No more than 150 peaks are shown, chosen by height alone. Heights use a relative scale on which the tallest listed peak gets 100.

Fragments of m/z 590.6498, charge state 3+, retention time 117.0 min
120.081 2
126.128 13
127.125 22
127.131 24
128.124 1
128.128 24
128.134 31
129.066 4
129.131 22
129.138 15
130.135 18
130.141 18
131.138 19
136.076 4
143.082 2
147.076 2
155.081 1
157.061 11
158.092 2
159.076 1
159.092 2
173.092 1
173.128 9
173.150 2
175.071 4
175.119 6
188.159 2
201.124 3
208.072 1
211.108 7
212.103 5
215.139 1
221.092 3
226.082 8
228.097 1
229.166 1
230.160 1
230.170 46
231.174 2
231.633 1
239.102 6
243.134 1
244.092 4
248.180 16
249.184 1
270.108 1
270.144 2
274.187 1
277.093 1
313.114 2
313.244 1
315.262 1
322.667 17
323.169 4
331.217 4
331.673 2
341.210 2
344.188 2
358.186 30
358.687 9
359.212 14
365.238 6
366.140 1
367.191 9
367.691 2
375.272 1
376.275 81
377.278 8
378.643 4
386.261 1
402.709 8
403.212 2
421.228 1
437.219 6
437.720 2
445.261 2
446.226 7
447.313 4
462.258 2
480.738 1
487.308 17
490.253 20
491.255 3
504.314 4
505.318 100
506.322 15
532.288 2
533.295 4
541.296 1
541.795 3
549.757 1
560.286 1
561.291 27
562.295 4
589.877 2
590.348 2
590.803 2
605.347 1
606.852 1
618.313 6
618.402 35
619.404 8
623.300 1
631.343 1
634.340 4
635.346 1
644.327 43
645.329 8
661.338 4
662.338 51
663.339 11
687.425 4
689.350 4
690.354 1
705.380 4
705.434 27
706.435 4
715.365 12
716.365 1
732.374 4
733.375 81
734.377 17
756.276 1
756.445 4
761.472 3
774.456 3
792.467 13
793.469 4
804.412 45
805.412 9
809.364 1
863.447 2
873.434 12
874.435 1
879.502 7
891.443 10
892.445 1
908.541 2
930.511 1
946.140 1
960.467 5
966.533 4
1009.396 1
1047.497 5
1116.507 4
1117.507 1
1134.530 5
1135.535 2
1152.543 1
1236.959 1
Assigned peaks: 505.318 y2, 376.275 y1, 733.375 b5, 662.338 b4, 230.170 cleaved tag, 804.412 b6, 644.327 b4-H2O, 618.402 y3, 128.134 tag reporter, 561.291 b3, 705.434 y4, 128.128 tag reporter, 127.131 tag reporter, 129.131 tag reporter, 127.125 tag reporter, 490.253 b2, 131.138 tag reporter, 130.141 tag reporter, 130.135 tag reporter, 734.377 b5 isotope, 487.308 y2-H2O, 129.138 tag reporter, 506.322 y2 isotope, 359.212 b1, 126.128 tag reporter, 792.467 y5, 715.365 b5-H2O, 873.434 b7-H2O, 663.339 b4 isotope, 157.061 SS-H2O internal, 891.443 b7, 805.412 b6 isotope, 173.128 SL-CO internal, 377.278 y1 isotope, 645.329 b4-H2O isotope, 619.404 y3 isotope, 879.502 y6, 1134.530 b10-H2O, 960.467 b8-H2O, 1047.497 b9-H2O, 533.295 a3, 634.340 a4, 706.435 y4 isotope, 705.380 a5, 687.425 y4-H2O, 966.533 y7, 562.295 b3 isotope, 793.469 y5 isotope, 175.071 SS internal, 331.217 a1, 201.124 SL internal, 774.456 y5-H2O, 491.255 b2 isotope, 147.076 SS-CO internal, 462.258 a2, 863.447 a7, 1135.535 b10-H2O isotope, 143.082 AA internal, 231.174 cleaved tag isotope, 159.076 AS internal, 1152.543 b10, 892.445 b7 isotope, 155.081 AT-H2O internal, 243.134 LE internal, 173.092 AT internal, 874.435 b7-H2O isotope, 128.124 tag reporter, 716.365 b5-H2O isotope, 635.346 a4 isotope, 215.139 LE-CO internal
Putative IDs:
  [TMT6plex]-EMATAASSSSLEK[TMT6plex]: 99%
Chemical formula: C68[13C]8H130N16[15N]2O27S
Precursor mass error: -0.4 ppm

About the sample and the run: Organism(s): Homo sapiens. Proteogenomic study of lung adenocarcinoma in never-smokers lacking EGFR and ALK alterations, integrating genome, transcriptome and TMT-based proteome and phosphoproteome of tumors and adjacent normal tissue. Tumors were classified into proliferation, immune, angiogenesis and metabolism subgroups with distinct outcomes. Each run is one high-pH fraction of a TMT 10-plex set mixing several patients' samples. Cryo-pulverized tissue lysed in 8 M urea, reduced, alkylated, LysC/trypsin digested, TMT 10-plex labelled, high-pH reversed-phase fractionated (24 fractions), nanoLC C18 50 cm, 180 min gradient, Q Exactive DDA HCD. The sample: material: lung tissue; clinical group: never-smoker lung adenocarcinoma without EGFR or ALK alteration; extract: tryptic peptides, high-pH reversed-phase fraction, global proteome; fraction: 8. The protease here was trypsin. Which instrument and fragmentation? Q Exactive and HCD.